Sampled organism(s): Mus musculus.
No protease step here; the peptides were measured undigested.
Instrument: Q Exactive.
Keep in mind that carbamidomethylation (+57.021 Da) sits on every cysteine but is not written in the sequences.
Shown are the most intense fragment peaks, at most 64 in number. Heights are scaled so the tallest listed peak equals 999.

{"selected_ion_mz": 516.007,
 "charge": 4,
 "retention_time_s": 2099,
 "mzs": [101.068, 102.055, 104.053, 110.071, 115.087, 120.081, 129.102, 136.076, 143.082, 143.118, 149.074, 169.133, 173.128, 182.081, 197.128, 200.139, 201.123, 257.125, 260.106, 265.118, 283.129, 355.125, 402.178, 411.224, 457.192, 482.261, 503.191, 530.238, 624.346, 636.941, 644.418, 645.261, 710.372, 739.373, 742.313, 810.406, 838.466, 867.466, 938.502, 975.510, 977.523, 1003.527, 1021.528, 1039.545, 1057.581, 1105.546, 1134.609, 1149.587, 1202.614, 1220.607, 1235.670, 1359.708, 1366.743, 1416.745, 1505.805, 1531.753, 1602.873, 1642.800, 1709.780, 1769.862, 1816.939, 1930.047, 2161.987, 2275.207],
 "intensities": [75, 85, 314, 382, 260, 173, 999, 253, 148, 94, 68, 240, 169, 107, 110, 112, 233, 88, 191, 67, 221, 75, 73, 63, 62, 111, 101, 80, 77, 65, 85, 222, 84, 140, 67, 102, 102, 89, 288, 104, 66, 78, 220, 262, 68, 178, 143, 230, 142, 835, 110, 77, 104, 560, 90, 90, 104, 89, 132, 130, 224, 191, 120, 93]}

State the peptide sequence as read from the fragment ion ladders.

The uncharged mass of the precursor at m/z 516.007 (4+) is 2059.999 Da.

y series, reading in from the C-terminus, initial value water plus a proton (19.018):
y1 182.081: +163.063 = Y
y2 283.129: +101.048 = T
y3 411.224: +128.095 = K
y4 482.261: +71.037 = A
y6 710.372: +228.111 = possibly D + L/I, or E + V, or M + P
y7 838.466: +128.094 = K
y8 975.510: +137.044 = H
y10 1149.587: +174.077 = maybe S + S
y? 1416.745: +267.158 = a stretch of undetermined residues
y? 1531.753: +115.008 = D
Interval from the last y ion to the full peptide (MH+): 529.25 = a stretch of undetermined residues

b series, N-terminal residue first, counted from a proton (1.007):
b2 143.082: +142.075 = maybe A + A
b4 402.178: +259.096 = possibly C(+57.02) + V, or M + Q
b5 530.238: +128.060 = Q
b6 645.261: +115.023 = D
b7 742.313: +97.052 = P

b 742.313 plus y 1149.587 differs from the neutral mass plus two protons by 170.11 = possibly A + V, or G + L/I

These steps get as far as [142.075][259.096]QDP[170.11][174.077]HK[228.111]AKTY, leaving the gaps open.

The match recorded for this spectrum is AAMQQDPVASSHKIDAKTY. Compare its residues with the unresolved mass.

The gap of 142.075 is AA, calculated 142.074.
The gap of 259.096 is MQ, calculated 259.099.
The gap of 170.11 is VA, calculated 170.106.
The gap of 174.077 is SS, calculated 174.064.
The gap of 228.111 is ID, calculated 228.111.
Whole peptide: calculated 2060.000 Da, measured 2059.999.

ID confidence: near certain, 99%
Annotation:
104.05: imm(M)
110.07: imm(H)
115.09: a2
136.08: imm(Y)
143.08: b2
169.13: int. PV-CO
182.08: y1
197.13: int. PV
200.14: int. AK
257.13: int. QQ
260.11: int. MQ
265.12: y2-H2O
283.13: y2
402.18: b4
411.22: y3
482.26: y4
503.19: int. MQQD
530.24: b5
645.26: b6
710.37: y6
742.31: b7
838.47: y7
975.51: y8
1149.59: y10
1202.61: y11-H2O
1416.75: y13
1531.75: y14
1642.80: y15-NH3
1769.86: y16-H2O